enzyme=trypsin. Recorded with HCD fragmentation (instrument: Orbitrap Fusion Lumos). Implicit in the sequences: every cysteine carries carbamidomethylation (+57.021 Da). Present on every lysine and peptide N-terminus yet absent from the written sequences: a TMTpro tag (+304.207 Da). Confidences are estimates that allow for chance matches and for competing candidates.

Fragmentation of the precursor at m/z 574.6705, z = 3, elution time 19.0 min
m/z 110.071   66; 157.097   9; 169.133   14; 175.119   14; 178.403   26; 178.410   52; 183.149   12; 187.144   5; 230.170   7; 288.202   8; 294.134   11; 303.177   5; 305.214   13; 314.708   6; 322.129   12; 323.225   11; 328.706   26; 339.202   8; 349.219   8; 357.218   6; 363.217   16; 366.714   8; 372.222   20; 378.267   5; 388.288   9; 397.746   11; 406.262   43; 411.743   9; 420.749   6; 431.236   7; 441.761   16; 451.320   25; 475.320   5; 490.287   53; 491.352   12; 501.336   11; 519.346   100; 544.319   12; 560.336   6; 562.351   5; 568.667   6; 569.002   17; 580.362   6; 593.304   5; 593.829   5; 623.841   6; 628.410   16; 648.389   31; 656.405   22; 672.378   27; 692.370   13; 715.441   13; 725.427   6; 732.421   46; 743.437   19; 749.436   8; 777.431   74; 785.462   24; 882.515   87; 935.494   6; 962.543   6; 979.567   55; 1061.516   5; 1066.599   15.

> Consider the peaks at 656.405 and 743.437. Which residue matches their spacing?
The peaks are 87.032 apart, matching serine (S) with residue mass 87.032.

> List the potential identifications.
TLHSPPLQLQQR
Est. probability: 0.99

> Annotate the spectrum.
y1 at 175.12 | y2 at 303.18 | y3 at 431.24 | y4 at 544.32 | y5 at 672.38 | y6 at 785.46 | y7 at 882.52 | y7++ at 441.76 | y8 at 979.57 | y8++ at 490.29 | y9 at 1066.60 | b1 at 406.26 | b2 at 519.35 | b3 at 656.41 | b3++ at 328.71 | b4 at 743.44 | b4++ at 372.22 | b5++ at 420.75 | y8-NH3 at 962.54 | b2-H2O at 501.34 | b4-H2O at 725.43 | b4-H2O++ at 363.22 | b5-H2O++ at 411.74 | a1 at 378.27 | a2 at 491.35 | a3 at 628.41 | a4 at 715.44 | p-H2O+++ at 568.67 | int(PLQ) at 339.20 | Imm-H at 110.07 | intact tag at 305.21

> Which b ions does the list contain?
b1, b2, b3, b4 and b5.

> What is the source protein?
Inositol hexakisphosphate and diphosphoinositol-pentakisphosphate kinase 1 (PPIP5K1, Q6PFW1), residues 1149 to 1160.